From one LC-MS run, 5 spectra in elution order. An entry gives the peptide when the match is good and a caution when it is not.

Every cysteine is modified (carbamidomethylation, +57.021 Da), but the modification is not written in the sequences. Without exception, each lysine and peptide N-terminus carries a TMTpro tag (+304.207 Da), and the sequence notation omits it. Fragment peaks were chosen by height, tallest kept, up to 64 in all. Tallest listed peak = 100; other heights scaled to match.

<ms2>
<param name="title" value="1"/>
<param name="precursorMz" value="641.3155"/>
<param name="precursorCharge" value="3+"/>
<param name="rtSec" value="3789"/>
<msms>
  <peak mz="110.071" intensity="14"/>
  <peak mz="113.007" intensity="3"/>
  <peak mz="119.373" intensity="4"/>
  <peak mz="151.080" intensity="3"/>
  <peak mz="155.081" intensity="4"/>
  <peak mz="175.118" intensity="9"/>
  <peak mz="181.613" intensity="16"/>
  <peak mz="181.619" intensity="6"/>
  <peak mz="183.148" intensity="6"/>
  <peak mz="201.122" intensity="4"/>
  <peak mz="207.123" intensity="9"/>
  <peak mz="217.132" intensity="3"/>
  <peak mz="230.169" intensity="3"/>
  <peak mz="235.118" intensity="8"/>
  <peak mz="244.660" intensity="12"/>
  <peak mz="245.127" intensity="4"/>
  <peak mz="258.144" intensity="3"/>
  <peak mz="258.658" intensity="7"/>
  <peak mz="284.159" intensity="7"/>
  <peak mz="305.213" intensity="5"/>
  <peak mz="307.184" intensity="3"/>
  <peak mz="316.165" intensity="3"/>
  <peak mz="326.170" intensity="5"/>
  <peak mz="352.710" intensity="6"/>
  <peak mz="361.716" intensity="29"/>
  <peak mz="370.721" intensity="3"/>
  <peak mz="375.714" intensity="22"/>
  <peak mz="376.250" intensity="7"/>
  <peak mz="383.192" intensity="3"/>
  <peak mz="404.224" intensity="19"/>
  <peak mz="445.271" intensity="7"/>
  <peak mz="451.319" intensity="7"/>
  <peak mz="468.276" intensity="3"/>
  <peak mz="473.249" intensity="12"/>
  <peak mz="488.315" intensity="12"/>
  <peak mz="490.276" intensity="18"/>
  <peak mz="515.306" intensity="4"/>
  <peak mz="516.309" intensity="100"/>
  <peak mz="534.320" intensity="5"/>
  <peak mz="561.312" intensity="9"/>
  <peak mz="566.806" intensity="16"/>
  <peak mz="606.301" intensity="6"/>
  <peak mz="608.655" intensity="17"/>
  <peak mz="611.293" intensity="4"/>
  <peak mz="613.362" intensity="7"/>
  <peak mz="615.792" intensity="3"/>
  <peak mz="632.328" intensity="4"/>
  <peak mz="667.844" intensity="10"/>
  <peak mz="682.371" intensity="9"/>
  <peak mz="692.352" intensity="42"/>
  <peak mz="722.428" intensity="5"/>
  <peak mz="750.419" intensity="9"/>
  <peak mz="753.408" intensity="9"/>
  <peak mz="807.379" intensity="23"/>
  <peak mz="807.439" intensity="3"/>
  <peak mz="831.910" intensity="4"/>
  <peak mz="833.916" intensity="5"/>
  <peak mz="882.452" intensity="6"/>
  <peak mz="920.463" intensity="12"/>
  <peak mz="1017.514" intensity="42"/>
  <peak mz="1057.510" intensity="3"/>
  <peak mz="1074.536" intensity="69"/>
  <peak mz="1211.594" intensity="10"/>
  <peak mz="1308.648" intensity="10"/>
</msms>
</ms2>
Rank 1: AS[Phospho]APHGPLDMAPFAR - 0.99
Bond coverage: 11 of 14
Protein: Sesquipedalian-1 (PHETA1, Q8N4B1)
Measured neutral mass: 1920.925 Da
Order taken from the database: S2-A3, P12-A14
Peak labels:
ion	m/z
y1	175.118
y4	490.276
y5	561.312
y6	692.352
y7	807.379
y8	920.463
y9	1017.514
y10	1074.536
y11	1211.594
y11++	606.301
y12	1308.648
b1	376.250
b9++	615.792
y4-NH3	473.249
y10-NH3	1057.510
b2-H3PO4	445.271
b3-H3PO4	516.309
b4-H3PO4	613.362
b5-H3PO4	750.419
b5-H3PO4++	375.714
b6-H3PO4	807.439
b6-H3PO4++	404.224
b9-H3PO4++	566.806
b10-H3PO4++	632.328
b11-H3PO4++	667.844
prec-H3PO4+++	608.655
int(GP)	155.081
int(PH-CO)	207.123
int(PF-CO)	217.132
int(PH)	235.118
int(PF)	245.127
int(APF)	316.165
int(PLD)	326.170
int(GPLD)	383.192
imm(H)	110.071
whole tag	305.213

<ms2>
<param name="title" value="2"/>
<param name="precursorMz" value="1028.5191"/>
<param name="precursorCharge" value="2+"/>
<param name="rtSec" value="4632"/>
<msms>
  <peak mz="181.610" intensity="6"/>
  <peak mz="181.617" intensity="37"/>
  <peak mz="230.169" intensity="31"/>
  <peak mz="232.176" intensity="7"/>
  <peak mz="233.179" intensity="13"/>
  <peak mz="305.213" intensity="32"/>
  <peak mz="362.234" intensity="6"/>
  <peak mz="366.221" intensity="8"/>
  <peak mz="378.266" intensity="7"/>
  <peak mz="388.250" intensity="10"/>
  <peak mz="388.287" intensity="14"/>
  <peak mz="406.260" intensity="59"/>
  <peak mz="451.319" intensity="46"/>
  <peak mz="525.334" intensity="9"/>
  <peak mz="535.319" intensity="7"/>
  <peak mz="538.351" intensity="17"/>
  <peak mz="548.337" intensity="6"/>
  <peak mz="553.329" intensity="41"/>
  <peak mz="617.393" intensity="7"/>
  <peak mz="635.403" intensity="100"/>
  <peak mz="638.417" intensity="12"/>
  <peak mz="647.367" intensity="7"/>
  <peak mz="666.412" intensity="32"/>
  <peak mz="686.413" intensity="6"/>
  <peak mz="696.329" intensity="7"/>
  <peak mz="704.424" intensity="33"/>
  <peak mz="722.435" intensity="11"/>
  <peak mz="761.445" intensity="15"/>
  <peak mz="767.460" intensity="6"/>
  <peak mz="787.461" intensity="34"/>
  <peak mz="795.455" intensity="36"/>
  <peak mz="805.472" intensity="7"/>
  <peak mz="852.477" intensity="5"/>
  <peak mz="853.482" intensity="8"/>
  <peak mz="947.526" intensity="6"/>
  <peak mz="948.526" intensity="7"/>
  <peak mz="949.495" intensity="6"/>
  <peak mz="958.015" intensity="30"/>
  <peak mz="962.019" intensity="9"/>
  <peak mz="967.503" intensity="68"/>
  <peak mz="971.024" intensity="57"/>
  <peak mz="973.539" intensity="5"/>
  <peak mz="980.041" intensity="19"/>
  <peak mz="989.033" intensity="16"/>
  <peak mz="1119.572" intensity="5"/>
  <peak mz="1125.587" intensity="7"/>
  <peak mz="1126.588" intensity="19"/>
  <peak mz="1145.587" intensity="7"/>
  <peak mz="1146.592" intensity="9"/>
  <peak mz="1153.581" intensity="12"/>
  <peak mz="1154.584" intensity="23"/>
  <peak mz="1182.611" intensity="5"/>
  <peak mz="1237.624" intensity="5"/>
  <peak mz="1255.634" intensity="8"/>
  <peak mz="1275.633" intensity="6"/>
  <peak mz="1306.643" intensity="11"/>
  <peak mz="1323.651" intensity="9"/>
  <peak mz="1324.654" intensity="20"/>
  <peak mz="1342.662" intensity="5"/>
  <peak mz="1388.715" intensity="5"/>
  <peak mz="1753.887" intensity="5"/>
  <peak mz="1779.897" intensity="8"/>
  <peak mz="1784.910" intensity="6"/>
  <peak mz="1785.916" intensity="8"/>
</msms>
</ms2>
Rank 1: TFLEGDWTS[Phospho]PSK - 0.65; or TFLEGDWT[Phospho]SPSK - 0.35
Protein: Putative RNA-binding protein 15B (RBM15B, Q8NDT2)
Measured neutral mass: 2055.024 Da
Peak labels for the first candidate:
ion	m/z
y1	451.319
y2	538.351
y3	635.403
b1	406.260
b2	553.329
b3	666.412
b4	795.455
b5	852.477
b6	967.503
b7	1153.581
y3-H2O	617.393
y4-H3PO4	704.424
y5-H3PO4	805.472
b2-H2O	535.319
b6-H2O	949.495
b9-H3PO4	1323.651
a1	378.266
a2	525.334
a3	638.417
a4	767.460
a7	1125.587
whole tag	305.213

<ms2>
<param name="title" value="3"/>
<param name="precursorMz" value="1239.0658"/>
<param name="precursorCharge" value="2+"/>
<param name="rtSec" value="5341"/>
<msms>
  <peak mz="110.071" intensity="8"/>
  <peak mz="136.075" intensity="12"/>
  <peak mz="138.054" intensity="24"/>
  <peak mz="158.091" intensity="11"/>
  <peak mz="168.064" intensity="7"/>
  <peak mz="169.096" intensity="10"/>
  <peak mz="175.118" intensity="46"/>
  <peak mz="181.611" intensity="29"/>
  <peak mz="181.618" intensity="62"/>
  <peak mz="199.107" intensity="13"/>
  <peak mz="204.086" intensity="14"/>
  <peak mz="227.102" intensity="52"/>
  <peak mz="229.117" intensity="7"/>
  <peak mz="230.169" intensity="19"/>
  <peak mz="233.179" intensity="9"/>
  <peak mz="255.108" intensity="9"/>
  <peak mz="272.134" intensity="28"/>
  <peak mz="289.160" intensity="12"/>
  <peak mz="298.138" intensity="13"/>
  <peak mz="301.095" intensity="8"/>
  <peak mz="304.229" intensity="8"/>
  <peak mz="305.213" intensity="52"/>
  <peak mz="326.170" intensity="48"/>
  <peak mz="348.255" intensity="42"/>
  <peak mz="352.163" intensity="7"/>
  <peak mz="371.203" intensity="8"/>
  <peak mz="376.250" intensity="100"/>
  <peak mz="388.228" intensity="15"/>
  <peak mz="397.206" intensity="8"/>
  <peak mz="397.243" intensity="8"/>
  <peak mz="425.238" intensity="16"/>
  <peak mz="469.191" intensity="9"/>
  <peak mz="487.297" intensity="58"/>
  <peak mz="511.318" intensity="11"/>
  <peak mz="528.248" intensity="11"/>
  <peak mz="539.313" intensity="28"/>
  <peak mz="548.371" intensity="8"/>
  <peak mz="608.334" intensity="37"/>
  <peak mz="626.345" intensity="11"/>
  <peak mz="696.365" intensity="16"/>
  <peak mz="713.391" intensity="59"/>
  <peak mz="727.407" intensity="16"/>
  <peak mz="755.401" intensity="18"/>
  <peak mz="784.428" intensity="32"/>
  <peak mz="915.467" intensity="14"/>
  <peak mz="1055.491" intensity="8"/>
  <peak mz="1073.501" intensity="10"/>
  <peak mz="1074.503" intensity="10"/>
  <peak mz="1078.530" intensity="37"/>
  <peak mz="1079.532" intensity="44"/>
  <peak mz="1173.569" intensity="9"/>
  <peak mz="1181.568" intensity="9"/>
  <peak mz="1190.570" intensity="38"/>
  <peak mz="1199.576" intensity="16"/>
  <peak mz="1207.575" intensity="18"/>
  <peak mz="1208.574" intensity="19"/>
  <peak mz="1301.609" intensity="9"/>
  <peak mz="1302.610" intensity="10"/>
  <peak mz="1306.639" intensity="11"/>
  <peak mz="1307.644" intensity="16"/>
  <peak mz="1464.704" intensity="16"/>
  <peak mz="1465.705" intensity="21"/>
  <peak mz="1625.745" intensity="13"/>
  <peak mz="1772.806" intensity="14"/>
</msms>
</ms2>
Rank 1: AYS[Phospho]FCGTVEYMAPEVVNR - 0.98
Bond coverage: 13 of 17
Measured neutral mass: 2476.117 Da
Order taken from the database: S3-C5, G6-T7, P13-E14
Peak labels:
ion	m/z
y1	175.118
y2	289.160
y3	388.228
y4	487.297
y6	713.391
y7	784.428
y8	915.467
y9	1078.530
y10	1207.575
y11	1306.639
y13	1464.704
b1	376.250
b2	539.313
y1-NH3	158.091
y2-NH3	272.134
y3-NH3	371.203
y6-NH3	696.365
b3-H3PO4	608.334
b4-H3PO4	755.401
b7-H3PO4	1073.501
b9-H3PO4	1301.609
a1	348.255
a2	511.318
int(AP)	169.096
int(PE-CO)	199.107
int(PE)	227.102
int(VE)	229.117
int(APE)	298.138
int(PEV)	326.170
int(APEV)	397.206
int(PEVV)	425.238
imm(Y)	136.075
whole tag	305.213
b7-H3PO4 iso1	1074.503
y9 iso1	1079.532
y10 iso1	1208.574
b9-H3PO4 iso1	1302.610
y11 iso1	1307.644
y13 iso1	1465.705

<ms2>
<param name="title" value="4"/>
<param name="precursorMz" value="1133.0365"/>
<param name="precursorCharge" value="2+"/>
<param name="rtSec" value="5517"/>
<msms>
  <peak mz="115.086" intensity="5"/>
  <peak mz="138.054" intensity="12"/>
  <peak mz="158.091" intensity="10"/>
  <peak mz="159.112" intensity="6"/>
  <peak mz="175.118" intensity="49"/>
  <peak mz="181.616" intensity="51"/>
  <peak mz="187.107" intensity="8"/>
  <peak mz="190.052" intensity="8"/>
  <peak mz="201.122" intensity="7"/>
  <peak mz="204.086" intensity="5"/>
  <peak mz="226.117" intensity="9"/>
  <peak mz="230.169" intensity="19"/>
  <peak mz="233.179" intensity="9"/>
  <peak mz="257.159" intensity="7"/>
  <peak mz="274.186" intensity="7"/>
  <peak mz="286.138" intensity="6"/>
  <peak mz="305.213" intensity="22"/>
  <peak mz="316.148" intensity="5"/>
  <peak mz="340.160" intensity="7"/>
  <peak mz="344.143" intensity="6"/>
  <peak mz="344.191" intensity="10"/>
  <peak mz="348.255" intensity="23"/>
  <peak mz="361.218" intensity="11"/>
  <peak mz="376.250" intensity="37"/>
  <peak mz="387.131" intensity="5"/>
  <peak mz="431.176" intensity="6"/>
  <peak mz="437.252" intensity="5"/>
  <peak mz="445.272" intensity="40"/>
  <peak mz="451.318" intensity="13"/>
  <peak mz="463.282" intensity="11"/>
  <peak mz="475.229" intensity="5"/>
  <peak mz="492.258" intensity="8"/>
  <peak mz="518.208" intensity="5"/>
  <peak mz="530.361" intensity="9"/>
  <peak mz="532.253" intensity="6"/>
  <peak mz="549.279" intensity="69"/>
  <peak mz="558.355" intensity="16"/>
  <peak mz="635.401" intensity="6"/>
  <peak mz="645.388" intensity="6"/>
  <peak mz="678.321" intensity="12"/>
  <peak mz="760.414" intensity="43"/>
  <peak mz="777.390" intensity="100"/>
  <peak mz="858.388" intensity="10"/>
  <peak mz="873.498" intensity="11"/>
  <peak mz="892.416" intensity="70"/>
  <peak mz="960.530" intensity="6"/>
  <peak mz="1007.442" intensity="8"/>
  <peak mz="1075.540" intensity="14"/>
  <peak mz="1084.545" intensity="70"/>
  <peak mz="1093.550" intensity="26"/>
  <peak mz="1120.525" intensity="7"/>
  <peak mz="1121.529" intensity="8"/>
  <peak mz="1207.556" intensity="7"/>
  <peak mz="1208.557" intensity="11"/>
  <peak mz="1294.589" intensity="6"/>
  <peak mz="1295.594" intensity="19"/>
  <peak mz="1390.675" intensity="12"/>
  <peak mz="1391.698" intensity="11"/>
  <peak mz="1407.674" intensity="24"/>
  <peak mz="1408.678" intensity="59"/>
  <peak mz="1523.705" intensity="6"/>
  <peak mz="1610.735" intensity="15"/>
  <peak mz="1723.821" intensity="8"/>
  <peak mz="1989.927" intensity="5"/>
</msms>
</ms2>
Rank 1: ASLS[Phospho]DLSSLDDVEGMSVR - 0.65; or AS[Phospho]LSDLSSLDDVEGMSVR - 0.35
Protein: E3 ubiquitin-protein ligase RNF34 (RNF34, Q969K3)
Measured neutral mass: 2264.058 Da
Peak labels for the first candidate:
ion	m/z
y1	175.118
y2	274.186
y3	361.218
y4	492.258
y5	549.279
y6	678.321
y7	777.390
y8	892.416
y9	1007.442
y10	1120.525
y11	1207.556
y12	1294.589
y13	1407.674
b1	376.250
b2	463.282
b5	858.388
y1-NH3	158.091
y2-NH3	257.159
y3-NH3	344.191
y4-NH3	475.229
y5-NH3	532.253
b2-H2O	445.272
b3-H2O	558.355
b4-H3PO4	645.388
b5-H3PO4	760.414
b6-H3PO4	873.498
b7-H3PO4	960.530
a1	348.255
int(SV-CO)	159.112
int(SV)	187.107
int(SL)	201.122
int(VEG)	286.138
int(DLS)	316.148
int(LDD)	344.143
int(SLDD)	431.176
whole tag	305.213
y10 iso1	1121.529

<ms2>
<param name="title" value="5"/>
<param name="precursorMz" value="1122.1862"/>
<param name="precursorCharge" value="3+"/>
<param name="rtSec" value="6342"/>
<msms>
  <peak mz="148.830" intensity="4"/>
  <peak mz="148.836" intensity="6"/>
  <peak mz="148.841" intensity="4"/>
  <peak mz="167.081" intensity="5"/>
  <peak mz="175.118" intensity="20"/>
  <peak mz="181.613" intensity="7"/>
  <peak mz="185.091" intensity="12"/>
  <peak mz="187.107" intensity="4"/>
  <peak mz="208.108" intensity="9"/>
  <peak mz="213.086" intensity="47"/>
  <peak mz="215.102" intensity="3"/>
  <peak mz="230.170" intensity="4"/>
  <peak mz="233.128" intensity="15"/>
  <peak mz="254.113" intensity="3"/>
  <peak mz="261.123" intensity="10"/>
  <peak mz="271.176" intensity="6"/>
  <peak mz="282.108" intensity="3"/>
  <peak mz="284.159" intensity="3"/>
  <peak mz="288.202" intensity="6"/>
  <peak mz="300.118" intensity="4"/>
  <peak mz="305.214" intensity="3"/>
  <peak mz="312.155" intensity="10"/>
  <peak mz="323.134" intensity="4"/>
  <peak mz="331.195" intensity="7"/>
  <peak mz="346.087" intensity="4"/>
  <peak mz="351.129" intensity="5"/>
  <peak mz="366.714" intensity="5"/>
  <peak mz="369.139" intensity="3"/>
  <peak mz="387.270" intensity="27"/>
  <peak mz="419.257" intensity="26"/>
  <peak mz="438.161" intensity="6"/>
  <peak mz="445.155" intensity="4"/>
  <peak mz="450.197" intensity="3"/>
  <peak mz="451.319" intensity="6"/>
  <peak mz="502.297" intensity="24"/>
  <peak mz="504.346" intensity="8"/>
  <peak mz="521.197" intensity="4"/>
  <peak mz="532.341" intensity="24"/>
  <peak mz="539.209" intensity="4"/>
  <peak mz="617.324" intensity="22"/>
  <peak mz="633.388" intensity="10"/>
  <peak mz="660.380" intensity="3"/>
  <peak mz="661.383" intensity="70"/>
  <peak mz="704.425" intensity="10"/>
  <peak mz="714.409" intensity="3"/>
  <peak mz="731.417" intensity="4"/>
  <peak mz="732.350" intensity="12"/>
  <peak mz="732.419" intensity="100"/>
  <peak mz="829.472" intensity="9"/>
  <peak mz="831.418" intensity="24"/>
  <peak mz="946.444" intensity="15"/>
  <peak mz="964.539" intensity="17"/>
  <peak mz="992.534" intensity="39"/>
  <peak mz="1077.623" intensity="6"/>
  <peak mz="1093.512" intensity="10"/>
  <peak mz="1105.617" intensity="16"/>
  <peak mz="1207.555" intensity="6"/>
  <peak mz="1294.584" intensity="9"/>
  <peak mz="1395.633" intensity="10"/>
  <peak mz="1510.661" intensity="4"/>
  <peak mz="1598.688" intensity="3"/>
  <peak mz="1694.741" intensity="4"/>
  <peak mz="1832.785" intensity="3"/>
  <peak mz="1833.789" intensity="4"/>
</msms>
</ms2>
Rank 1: NLEAPYIPDVSS[Phospho]PSDTSNFDVDDDVLR - 0.75; or NLEAPYIPDVS[Phospho]SPSDTSNFDVDDDVLR - 0.20
Protein: Serine/threonine-protein kinase MRCK beta (CDC42BPB, Q9Y5S2)
Measured neutral mass: 3363.537 Da
Peak labels for the first candidate:
ion	m/z
y1	175.118
y2	288.202
y3	387.270
y4	502.297
y5	617.324
y6	732.350
y7	831.418
y8	946.444
y9	1093.512
y10	1207.555
y11	1294.584
y12	1395.633
y13	1510.661
y15	1694.741
b1	419.257
b2	532.341
b3	661.383
b4	732.419
b5	829.472
b6	992.534
b7	1105.617
y2-NH3	271.176
b4-H2O	714.409
a2	504.346
a3	633.388
a4	704.425
a6	964.539
a7	1077.623
int(PS-H2O)	167.081
int(PS)	185.091
int(VS)	187.107
int(PD)	213.086
int(DV)	215.102
int(PY-CO)	233.128
int(PY)	261.123
int(PSD-H2O)	282.108
int(PSD)	300.118
int(PDV)	312.155
int(DDD)	346.087
int(DVDD)	445.155
int(TSNF)	450.197
whole tag	305.214

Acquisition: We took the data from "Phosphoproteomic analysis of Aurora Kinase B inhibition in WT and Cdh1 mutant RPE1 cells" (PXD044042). The sample is from Homo sapiens. Urea lysis, reduction/alkylation, LysC/trypsin digestion, TMT16 labelling, pooling, Fe-NTA phosphopeptide enrichment, StageTip desalting; hrMS2 on Orbitrap Eclipse (flow-through fractionated by basic reverse phase for RTS-SPS-MS3). Conditions of this sample: strain: RPE1; material: cells; tmt mix: wild type and Cdh1 mutant, barasertib and untreated. The proteins were cleaved with trypsin. Fragmentation was carried out by HCD, with Orbitrap Eclipse as the instrument.